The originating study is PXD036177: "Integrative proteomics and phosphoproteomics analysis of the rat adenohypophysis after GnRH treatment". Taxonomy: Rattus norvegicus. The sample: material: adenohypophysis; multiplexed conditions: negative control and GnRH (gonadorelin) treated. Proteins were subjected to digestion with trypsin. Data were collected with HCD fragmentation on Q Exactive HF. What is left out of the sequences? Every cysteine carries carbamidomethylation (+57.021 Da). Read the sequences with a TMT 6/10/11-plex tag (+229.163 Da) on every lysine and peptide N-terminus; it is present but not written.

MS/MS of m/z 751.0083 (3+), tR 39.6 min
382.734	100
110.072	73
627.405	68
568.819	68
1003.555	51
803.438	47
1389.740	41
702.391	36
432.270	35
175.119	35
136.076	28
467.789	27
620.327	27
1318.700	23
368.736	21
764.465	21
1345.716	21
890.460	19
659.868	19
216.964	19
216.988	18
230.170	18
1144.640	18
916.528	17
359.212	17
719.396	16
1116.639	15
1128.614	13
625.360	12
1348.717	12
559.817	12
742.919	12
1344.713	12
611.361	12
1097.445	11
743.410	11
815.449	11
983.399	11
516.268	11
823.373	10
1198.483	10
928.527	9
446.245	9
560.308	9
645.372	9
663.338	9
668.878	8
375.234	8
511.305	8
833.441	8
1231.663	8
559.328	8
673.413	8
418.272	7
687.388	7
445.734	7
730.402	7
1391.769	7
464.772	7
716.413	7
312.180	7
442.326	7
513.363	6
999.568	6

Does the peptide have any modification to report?
Negative.

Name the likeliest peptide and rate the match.
1) FENVNGYTNCCFGFHR, probability 99%

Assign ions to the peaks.
m/z 110.072: imm H
m/z 136.076: imm Y
m/z 175.119: y1
m/z 230.170: cleaved tag
m/z 312.180: y2
m/z 516.268: y4
m/z 620.327: b3
m/z 663.338: y5
m/z 719.396: b4
m/z 823.373: y6
m/z 833.441: b5
m/z 890.460: b6
m/z 983.399: y7
m/z 1097.445: y8
m/z 1198.483: y9
Probably mixed in: LVANHVASDISLTGGSVVQR (3+), giving b2 442.326, b3 513.363, b4 627.405, y6 645.372, y7 702.391, b5 764.465, y8 803.438, y9 916.528, y10 1003.555, y11 1116.639, y12 1231.663, y13 1318.700, y14 1389.740